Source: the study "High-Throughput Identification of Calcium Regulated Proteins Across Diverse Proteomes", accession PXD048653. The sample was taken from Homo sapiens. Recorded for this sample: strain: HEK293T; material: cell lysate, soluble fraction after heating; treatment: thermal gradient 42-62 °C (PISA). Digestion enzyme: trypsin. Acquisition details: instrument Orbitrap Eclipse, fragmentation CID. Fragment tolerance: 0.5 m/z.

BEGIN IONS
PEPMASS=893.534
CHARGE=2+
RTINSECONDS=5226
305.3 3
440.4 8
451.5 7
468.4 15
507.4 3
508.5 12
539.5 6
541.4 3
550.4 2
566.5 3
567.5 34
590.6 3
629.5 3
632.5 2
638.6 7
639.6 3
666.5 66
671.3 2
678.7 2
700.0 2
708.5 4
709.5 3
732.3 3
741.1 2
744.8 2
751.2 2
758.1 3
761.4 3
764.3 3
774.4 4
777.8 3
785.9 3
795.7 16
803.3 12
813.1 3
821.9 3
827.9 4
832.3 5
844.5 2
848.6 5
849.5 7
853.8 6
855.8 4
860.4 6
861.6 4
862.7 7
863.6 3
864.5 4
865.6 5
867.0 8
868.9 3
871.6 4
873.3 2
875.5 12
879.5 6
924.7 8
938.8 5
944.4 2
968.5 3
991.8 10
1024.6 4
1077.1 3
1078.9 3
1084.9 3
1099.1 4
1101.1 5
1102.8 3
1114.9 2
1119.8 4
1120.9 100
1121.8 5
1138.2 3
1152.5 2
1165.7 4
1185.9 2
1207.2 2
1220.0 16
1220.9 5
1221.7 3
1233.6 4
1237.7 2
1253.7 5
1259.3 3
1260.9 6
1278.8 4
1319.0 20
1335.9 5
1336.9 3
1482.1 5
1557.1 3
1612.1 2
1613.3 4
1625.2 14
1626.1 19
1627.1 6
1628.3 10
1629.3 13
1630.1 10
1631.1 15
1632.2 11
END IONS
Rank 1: [+304.2071]-YVVPVESSLGK[+304.2071] [0.99]
Formula: C70[13C]14H138N14[15N]4O23 | Theoretical neutral mass: 1785.0533 Da | Intensity explained: 52% | Precursor neutral mass: 1785.053 Da
Marked peaks:
- 451.5: y1
- 508.5: y2
- 795.7: y5
- 924.7: y6
- 1120.9: y8
- 1220.0: y9
- 1319.0: y10
- 468.4: b1
- 567.5: b2
- 666.5: b3
- 862.7: b5
- 991.8: b6
- 1078.9: b7
- 1165.7: b8
- 1278.8: b9
- 1335.9: b10
- 1102.8: y8-H2O
- 1260.9: b9-H2O
- 440.4: a1
- 539.5: a2
- 638.6: a3
- 863.6: b5+i
- 1121.8: y8+i
- 1220.9: y9+i
- 1336.9: b10+i